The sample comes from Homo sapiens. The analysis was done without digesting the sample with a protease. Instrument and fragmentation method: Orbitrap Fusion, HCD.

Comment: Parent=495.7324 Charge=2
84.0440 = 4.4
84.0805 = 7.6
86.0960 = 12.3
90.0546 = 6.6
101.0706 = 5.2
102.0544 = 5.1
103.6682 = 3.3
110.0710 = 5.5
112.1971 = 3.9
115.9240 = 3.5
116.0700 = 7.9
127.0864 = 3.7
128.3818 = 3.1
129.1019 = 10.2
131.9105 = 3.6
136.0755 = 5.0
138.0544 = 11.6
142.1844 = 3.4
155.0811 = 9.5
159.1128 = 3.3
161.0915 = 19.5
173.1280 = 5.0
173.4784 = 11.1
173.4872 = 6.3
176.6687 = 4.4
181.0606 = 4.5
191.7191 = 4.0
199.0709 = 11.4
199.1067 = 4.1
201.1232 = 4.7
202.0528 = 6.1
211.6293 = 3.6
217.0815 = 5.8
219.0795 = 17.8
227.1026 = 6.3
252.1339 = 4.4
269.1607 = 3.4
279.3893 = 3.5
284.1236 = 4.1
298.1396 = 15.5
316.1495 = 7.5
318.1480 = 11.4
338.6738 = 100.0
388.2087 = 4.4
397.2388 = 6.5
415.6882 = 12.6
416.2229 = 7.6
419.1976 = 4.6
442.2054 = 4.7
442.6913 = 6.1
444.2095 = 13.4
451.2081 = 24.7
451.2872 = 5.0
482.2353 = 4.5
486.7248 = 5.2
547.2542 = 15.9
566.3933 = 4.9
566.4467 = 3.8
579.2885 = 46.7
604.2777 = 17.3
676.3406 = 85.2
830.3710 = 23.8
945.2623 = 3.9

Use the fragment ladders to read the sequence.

Given a precursor m/z of 495.7324 and a charge of 2+, the neutral mass equals 989.450 Da.

y series | from C-terminus | start H2O + H+ (19.018):
y1 90.0546: +71.0368 = A
y2 161.0915: +71.0369 = A
y ion 444.2095: +283.1180 = a mass that would fit P + W
Gap from the last y ion to MH+: 546.25 = a stretch that the mass alone does not identify

The b series is read from the N-terminus and starts from a proton (1.007):
b2 219.0795: +218.0722 = a mass that would fit A + M(+15.99), or M + S
b3 318.1480: +99.0685 = V
b4 419.1976: +101.0496 = T
b5 547.2542: +128.0566 = Q
b6 604.2777: +57.0235 = G
b8 830.3710: +226.0933 = a mass that would fit E + P
(MH+ - H2O) less the final b ion: 142.08 = tentatively A + A

Reading, N- to C-terminus: {218.0722}VTQG{226.0933}AA (unresolved stretches are given as masses).

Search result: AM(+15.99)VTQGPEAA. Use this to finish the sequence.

- AM(+15.99): calculated 218.073, observed 218.0722
- PE: calculated 226.095, observed 226.0933
Peptide mass: 989.449 Da (calculated).

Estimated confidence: very strong
Marked peaks: 84.0440: E-H2O immonium, 90.0546: y1, 101.0706: Q immonium, 102.0544: E immonium, 155.0811: b2-CH4SO, 161.0915: y2, 219.0795: b2, 318.1480: b3, 419.1976: b4, 444.2095: y5, 486.7248: parent-H2O(2+), 547.2542: b5, 604.2777: b6, 830.3710: b8